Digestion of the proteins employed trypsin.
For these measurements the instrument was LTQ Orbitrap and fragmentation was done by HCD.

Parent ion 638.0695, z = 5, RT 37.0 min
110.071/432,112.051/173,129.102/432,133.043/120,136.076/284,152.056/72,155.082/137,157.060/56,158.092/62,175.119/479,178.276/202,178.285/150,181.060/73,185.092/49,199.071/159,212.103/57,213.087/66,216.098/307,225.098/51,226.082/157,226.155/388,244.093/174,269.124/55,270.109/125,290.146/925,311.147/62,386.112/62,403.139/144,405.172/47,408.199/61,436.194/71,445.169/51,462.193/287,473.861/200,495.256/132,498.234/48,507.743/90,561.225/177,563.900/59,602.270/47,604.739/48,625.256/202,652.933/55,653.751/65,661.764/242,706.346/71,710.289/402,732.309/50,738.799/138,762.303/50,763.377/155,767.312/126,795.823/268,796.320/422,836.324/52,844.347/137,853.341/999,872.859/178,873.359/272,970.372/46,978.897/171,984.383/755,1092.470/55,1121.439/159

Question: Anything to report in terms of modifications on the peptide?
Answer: Yes. Modification entry: carbamidomethylation on C3 and carbamidomethylation on C6.

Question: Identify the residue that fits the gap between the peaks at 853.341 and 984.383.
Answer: Delta = 131.042; match: methionine (M) (residue mass 131.040).

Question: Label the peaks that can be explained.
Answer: y1 +R 175.119; y2 +D 290.146; y3 +D 405.172; y4 +G 462.193; y5 +Y 625.256; y7 +GN 796.320; y8 +G 853.341; y9 +M 984.383; y10 +H 1121.439; y10++ 561.225; y11++ +S 604.739; y13++ +GG 661.764; y14++ +P 710.289; y14+++ 473.861; y15++ +G 738.799; y16++ +G 767.312; y17++ +G 795.823; y18++ +P 844.347; y19++ +G 872.859; y21++ +PD 978.897; y21+++ 652.933; b2 +NE 244.093; y1-NH3 158.092; y4-NH3 445.169; y8-NH3 836.324; b2-H2O 226.082; b3-H2O 386.112; a2 216.098; GP internal 155.082; PD-CO internal 185.092; GPG internal 212.103; PD internal 213.087; SH internal 225.098; PK internal 226.155; GPGG internal 269.124; PDG internal 270.109; C[Carbamidomethyl]NQ internal 403.139; PGGSH internal 436.194; PKPDG internal 495.256; immonium H 110.071; immonium C(cam) 133.043; immonium Y 136.076; y19++ 13C 873.359

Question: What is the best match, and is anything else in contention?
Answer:
  NEC[Carbamidomethyl]NQC[Carbamidomethyl]KAPKPDGPGGGPGGSHMGGNYGDDR (confidence 98%)

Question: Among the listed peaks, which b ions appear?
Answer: b2.

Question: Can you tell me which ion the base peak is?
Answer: The signal at m/z 853.341 corresponds to y8, namely the last 8 residues (GGNYGDDR), charge 1+.